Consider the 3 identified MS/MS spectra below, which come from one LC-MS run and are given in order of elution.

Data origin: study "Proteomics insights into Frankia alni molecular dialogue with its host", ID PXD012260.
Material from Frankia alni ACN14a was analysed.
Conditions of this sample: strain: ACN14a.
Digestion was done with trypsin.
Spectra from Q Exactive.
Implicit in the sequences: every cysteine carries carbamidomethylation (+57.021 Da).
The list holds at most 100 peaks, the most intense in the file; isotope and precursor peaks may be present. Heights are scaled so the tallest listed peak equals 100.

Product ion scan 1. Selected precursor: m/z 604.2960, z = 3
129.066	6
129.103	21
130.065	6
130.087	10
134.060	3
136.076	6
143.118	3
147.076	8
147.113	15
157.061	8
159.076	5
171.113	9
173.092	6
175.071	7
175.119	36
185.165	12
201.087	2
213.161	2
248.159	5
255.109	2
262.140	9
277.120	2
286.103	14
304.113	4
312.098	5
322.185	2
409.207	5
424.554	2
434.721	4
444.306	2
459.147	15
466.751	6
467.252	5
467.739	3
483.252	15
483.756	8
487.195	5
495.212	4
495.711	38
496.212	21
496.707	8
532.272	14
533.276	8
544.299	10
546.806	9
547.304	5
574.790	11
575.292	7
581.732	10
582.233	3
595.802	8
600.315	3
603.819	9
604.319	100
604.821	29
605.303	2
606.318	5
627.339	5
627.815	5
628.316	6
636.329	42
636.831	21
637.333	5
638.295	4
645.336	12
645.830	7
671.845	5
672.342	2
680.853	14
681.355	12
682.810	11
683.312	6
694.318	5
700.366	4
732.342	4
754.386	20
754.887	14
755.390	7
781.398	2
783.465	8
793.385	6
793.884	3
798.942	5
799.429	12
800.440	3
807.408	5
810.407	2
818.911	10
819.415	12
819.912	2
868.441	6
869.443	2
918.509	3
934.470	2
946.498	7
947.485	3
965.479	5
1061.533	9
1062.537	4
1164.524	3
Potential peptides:
  SSEFAW(ox)SAEQVELRR [highly likely]
Mods: oxidation on W6 | Calculated mass: 1809.8646 Da | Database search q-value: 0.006 | Species: Frankia alni
Interpreted peaks: y1 = 175.119 | y3 = 444.306 | y9^2 = 544.299 | y10^2 = 645.336 | y11^2 = 680.853 | y12^2 = 754.386 | y13^2 = 818.911 | b2 = 175.071 | b3 = 304.113 | y10-18^2 = 636.329 | y11-18^2 = 671.845 | y13-17^2 = 810.407 | b2-18 = 157.061 | b3-18 = 286.103 | a2 = 147.076 | y10-18^2 M+1 = 636.831 | y10-18^2 M+2 = 637.333 | y11-18^2 M+1 = 672.342 | y11^2 M+1 = 681.355 | y12^2 M+1 = 754.887 | y12^2 M+2 = 755.390 | y13^2 M+1 = 819.415 | y13^2 M+2 = 819.912

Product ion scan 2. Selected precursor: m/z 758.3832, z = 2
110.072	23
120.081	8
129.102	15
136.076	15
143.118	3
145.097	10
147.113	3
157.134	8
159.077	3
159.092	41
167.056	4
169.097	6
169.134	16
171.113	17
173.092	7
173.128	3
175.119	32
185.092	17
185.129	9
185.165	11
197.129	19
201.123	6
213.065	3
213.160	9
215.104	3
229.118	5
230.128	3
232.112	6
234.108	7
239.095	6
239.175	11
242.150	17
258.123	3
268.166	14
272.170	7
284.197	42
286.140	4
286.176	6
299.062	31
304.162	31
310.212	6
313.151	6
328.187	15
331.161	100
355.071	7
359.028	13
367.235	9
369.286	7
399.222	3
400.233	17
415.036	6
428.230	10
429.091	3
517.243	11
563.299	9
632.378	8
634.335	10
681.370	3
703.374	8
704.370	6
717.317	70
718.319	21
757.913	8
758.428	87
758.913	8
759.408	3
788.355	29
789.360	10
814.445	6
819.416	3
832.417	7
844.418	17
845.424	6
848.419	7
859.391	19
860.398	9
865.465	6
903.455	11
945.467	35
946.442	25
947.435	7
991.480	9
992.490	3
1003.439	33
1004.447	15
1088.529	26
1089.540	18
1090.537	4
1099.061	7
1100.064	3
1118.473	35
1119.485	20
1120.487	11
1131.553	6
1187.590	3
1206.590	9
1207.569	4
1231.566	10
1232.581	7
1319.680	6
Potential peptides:
  LGLLDGSAAPSGGDER at M+1 [highly likely]
Mods: none | Calculated mass: 1513.7372 Da | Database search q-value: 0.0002 | Species: Frankia alni
Interpreted peaks: y1 = 175.119 | y2 = 304.162 | y7 = 717.317 | y8 = 788.355 | y9 = 859.391 | y11 = 1003.439 | y12 = 1118.473 | y13 = 1231.566 | b2 = 171.113 | b3 = 284.197 | a2 = 143.118 | internal-LDG = 286.140 | internal-APSG = 313.151 | internal-GLLD = 399.222 | y7 M+1 = 718.319 | y8 M+1 = 789.360 | y9 M+1 = 860.398 | y11 M+1 = 1004.447 | y12 M+1 = 1119.485 | y12 M+2 = 1120.487

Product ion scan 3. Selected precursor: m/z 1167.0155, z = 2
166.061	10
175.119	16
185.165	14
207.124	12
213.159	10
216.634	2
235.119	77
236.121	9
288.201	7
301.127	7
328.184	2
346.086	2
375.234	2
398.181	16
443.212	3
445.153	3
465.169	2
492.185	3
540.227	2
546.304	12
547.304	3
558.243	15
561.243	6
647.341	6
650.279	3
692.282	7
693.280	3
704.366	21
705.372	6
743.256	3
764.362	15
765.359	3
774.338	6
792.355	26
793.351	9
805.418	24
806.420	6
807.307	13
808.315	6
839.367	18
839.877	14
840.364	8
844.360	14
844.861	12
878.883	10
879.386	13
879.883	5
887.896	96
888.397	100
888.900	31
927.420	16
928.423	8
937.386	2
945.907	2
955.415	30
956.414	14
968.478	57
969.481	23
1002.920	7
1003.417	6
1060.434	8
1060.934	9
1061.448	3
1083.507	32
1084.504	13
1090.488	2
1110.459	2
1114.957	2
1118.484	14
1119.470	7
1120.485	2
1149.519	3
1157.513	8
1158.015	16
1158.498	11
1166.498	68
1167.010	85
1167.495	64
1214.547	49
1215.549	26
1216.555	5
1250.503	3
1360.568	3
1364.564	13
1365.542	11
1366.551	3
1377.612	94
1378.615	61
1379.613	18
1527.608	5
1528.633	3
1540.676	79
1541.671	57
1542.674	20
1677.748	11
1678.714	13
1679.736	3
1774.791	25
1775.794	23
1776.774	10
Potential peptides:
  LVDDDPHYYMDYTGTGNSLR at M+1 [almost certain]
Mods: none | Calculated mass: 2331.0114 Da | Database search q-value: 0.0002 | Species: Frankia alni
Interpreted peaks: y1 = 175.119 | y2 = 288.201 | y3 = 375.234 | y5 = 546.304 | y6 = 647.341 | y7 = 704.366 | y8 = 805.418 | y9 = 968.478 | y10 = 1083.507 | y11 = 1214.547 | y12 = 1377.612 | y13 = 1540.676 | y14 = 1677.748 | y14^2 = 839.367 | y15 = 1774.791 | y15^2 = 887.896 | y17^2 = 1002.920 | y18^2 = 1060.434 | b2 = 213.159 | b3 = 328.184 | b4 = 443.212 | b5 = 558.243 | b7 = 792.355 | b8 = 955.415 | b9 = 1118.484 | b11 = 1364.564 | b12 = 1527.608 | y12-17 = 1360.568 | y15-18^2 = 878.883 | y15-17^2 = 879.386 | b5-18 = 540.227 | b7-18 = 774.338 | a2 = 185.165 | a7 = 764.362 | a8 = 927.420 | a9 = 1090.488 | parent-18^2 = 1157.513 | parent-17^2 = 1158.015 | internal-PH-28 = 207.124 | internal-PH = 235.119 | internal-HY = 301.127 | internal-DDD = 346.086 | internal-PHY = 398.181 | internal-VDDD = 445.153 | internal-PHYY = 561.243 | internal-PHYYM = 692.282 | internal-PH M+1 = 236.121 | y5 M+1 = 547.304 | internal-PHYYM M+1 = 693.280 | y7 M+1 = 705.372 | a7 M+1 = 765.359 | y8 M+1 = 806.420 | y14^2 M+1 = 839.877 | y15-17^2 M+1 = 879.883 | y15^2 M+1 = 888.397 | y15^2 M+2 = 888.900 | a8 M+1 = 928.423 | b8 M+1 = 956.414 | y9 M+1 = 969.481 | y17^2 M+1 = 1003.417 | y18^2 M+1 = 1060.934 | y10 M+1 = 1084.504 | y11 M+1 = 1215.549 | y11 M+2 = 1216.555 | y12 M+1 = 1378.615 | y12 M+2 = 1379.613 | y13 M+1 = 1541.671 | y13 M+2 = 1542.674 | y15 M+1 = 1775.794